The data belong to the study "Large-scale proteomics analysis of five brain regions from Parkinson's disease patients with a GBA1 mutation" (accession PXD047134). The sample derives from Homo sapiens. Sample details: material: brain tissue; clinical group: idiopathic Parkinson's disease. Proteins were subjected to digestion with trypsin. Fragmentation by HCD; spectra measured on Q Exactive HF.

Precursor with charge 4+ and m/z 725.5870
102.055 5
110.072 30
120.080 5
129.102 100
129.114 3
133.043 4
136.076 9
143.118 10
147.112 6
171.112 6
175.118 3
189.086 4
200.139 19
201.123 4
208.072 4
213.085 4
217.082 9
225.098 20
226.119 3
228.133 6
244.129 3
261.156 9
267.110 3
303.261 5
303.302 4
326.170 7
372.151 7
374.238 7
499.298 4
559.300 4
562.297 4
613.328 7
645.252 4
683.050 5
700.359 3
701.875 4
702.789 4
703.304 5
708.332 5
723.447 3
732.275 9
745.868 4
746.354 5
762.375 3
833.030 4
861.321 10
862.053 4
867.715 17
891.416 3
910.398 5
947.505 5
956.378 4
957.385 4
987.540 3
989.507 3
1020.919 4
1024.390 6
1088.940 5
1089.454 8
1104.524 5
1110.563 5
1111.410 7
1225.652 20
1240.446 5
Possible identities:
1. VAKPDLVHQEAVDKEESYESSGEHES (confidence 99%)
Calculated monoisotopic mass: 2898.3155 Da | Error: +1.2 ppm | Share of listed intensity explained: 34% | Cleavages seen: 13 of 25 | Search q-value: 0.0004 | From protein: Microtubule-associated protein 2 (MAP2, P11137) | Protein positions: 1114-1139 | Taxon: Homo sapiens | Order taken from the database: V1-A2, P4-V7, H8-Q9, A11-D13, K14-E15, S21-E23, H24-S26
Ions assigned: [(110.07, "Imm-H"), (867.72, "y23(3+)"), (143.12, "a2"), (861.32, "y8"), (732.28, "y7"), (217.08, "y2-H2O"), (136.08, "Imm-Y"), (372.15, "y3"), (326.17, "internal PDL"), (1111.41, "y10"), (171.11, "b2"), (1024.39, "y9"), (910.40, "y24(3+)"), (1240.45, "y11"), (1088.94, "y19(2+)"), (102.06, "Imm-E"), (562.30, "internal PDLVH"), (645.25, "y6"), (559.30, "b10(2+)"), (956.38, "y17(2+)"), (701.88, "b13(2+)"), (723.45, "b7")]